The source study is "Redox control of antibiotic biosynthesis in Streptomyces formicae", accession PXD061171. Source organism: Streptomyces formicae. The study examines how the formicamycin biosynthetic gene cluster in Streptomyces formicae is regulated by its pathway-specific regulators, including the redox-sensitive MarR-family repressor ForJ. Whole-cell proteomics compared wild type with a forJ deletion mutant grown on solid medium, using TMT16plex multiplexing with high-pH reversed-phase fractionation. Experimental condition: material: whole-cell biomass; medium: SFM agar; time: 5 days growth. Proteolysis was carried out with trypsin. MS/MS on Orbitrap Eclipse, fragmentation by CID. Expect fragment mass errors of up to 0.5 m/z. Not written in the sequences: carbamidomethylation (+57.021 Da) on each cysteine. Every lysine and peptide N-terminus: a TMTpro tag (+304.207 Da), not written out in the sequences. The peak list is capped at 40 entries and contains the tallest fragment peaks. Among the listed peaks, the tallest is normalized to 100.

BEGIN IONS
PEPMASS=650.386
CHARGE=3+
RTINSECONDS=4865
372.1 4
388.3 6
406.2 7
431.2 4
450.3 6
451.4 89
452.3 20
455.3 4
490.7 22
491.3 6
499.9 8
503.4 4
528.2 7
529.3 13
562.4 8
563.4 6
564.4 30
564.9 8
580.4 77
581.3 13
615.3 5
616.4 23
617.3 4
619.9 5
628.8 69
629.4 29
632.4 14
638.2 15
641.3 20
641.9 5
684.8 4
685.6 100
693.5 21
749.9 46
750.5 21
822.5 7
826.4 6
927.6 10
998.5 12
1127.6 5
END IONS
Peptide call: TPLPLTAEELEK (very strong)
Modified residues: only the fixed ones | Formula: C76[13C]14H151N15[15N]4O27 | Bond coverage: 10 of 11 | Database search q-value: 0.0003 | Protein: Pantothenate kinase (coaA, A0A291QDS0) | Location: 40-51 | Organism: Streptomyces formicae | Observed mass: 1948.136 Da | Residues the ladder does not order: P4-L5
Fragment ions: y1 at 451.4, y2 at 580.4, y3 at 693.5, y4 at 822.5, b1 at 406.2, b2 at 503.4, b3 at 616.4, b5 at 826.4, b6 at 927.6, b7 at 998.5, b7²⁺ at 499.9, b8 at 1127.6, b8²⁺ at 564.4, b9²⁺ at 628.8, b10²⁺ at 685.6, b11²⁺ at 749.9, b6-H2O²⁺ at 455.3, b7-H2O²⁺ at 490.7, b9-H2O²⁺ at 619.9, y7²⁺ or y2-H2O at 562.4, y1+i at 452.3, y2+i at 581.3, b3+i at 617.3